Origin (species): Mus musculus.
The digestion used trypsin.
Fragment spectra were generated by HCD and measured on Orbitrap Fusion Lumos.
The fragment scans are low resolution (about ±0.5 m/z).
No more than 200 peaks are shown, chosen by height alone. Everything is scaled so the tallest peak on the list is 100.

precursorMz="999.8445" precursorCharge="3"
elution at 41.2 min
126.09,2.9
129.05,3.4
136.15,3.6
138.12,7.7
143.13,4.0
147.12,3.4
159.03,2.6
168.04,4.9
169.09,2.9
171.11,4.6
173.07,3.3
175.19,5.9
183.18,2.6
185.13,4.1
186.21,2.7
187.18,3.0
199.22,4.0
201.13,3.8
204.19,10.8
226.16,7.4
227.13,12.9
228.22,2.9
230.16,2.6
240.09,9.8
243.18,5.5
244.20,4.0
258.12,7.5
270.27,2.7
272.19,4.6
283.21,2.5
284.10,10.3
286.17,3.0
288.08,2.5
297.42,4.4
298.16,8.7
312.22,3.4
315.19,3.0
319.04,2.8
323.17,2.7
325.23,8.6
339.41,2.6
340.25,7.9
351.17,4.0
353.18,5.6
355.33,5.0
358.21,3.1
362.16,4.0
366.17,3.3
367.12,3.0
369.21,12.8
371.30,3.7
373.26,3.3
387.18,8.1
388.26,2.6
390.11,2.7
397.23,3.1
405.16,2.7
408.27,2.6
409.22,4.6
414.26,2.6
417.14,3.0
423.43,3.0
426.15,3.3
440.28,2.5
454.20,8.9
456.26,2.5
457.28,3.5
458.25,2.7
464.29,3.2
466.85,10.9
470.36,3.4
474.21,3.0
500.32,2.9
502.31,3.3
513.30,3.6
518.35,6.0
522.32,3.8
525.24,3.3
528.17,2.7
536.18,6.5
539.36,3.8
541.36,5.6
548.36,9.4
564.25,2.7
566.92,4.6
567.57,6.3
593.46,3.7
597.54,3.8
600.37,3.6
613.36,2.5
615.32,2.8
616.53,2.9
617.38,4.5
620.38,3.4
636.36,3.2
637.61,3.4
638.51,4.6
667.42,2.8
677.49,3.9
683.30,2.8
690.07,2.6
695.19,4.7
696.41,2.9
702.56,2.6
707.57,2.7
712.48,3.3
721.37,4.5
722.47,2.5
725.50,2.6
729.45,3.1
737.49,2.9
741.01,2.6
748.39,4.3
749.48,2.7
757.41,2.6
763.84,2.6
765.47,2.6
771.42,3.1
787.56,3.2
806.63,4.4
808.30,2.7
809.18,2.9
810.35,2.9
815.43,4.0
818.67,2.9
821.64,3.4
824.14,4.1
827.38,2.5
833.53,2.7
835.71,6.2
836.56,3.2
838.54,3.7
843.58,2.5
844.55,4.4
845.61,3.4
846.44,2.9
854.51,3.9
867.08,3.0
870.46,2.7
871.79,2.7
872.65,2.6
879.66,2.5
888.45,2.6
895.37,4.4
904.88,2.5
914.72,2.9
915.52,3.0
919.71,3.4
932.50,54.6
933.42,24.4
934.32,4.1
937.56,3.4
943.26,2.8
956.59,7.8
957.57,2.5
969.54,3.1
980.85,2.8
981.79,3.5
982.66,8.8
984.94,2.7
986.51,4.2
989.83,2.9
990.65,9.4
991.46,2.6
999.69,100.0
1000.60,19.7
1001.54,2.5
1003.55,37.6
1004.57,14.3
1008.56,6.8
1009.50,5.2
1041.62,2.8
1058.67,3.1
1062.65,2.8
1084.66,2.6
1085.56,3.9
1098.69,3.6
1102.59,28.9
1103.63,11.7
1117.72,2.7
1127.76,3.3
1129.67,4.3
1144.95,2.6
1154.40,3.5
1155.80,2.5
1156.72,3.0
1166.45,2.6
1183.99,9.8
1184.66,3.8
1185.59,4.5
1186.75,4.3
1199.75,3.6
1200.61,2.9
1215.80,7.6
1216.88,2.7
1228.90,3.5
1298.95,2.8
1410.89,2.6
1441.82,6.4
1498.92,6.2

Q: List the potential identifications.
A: GISLPQVELASFGEAGPEIVAPSAEGTAGSR, almost certain

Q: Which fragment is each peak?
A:
m/z 171.11: b2
m/z 175.19: y1
m/z 240.09: b3-H2O
m/z 258.12: b3
m/z 353.18: b4-H2O
m/z 371.30: b4
m/z 466.85: y10++
m/z 548.36: y6
m/z 721.37: y15++
m/z 748.39: y8
m/z 806.63: b8-H2O
m/z 932.50: y10
m/z 933.42: y10 M+1
m/z 937.56: b9
m/z 990.65: b10-H2O
m/z 991.46: b10-H2O M+1
m/z 1003.55: y11
m/z 1004.57: y11 M+1
m/z 1008.56: b10
m/z 1009.50: b10 M+1
m/z 1102.59: y12
m/z 1103.63: y12 M+1
m/z 1215.80: y13
m/z 1216.88: y13 M+1
m/z 1441.82: y15
m/z 1498.92: y16

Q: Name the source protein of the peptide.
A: Periaxin (Prx, O55103), residues 1090 to 1120.

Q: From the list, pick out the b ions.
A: b2, b3, b4, b9 and b10.

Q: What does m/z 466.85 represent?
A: mz=466.85; ion=y10++; description=the last 10 residues (PSAEGTAGSR), charge 2+

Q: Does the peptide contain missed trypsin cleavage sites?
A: Count: 0.